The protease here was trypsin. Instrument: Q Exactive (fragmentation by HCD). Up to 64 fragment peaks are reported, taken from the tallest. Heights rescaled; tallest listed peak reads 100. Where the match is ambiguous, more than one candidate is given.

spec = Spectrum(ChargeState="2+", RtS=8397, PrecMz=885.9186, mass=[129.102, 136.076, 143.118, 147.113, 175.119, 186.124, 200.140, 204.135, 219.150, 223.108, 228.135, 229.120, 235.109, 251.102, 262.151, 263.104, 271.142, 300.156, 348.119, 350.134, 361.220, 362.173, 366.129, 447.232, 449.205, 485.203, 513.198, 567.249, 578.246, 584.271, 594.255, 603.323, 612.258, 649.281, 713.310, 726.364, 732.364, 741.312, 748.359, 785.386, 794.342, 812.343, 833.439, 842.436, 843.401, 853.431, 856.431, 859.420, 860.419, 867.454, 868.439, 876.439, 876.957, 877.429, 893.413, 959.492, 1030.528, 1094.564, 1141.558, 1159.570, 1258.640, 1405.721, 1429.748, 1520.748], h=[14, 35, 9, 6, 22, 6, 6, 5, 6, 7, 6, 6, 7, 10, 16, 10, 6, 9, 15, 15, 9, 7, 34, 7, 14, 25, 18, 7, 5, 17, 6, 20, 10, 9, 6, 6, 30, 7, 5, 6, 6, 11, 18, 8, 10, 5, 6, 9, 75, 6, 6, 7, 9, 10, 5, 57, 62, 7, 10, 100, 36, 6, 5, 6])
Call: YSDFVEAVQANE[+57.0215]VSR [more likely than not, 70%] / anything else [less likely, 30%]
Fragment matches:
1159.57	y10
860.42	y7
1030.53	y9
959.49	y8
1258.64	y11
136.08	Imm-Y
366.13	b3
732.36	y6
485.20	a4
175.12	y1
513.20	b4
262.15	y2
348.12	b3-H2O
350.13	internal SDF
449.21	internal SDFV
812.34	b7
843.40	y7-NH3
1141.56	y10-H2O
251.10	b2
263.10	internal DF
300.16	internal VEA
361.22	y3
223.11	a2
362.17	internal DFV
741.31	b6
235.11	internal DF-CO
229.12	internal VE
713.31	a6
200.14	internal VQ-CO
794.34	b7-H2O
1405.72	y12
1520.75	y13
228.14	internal VQ
594.26	b5-H2O
893.41	b8-H2O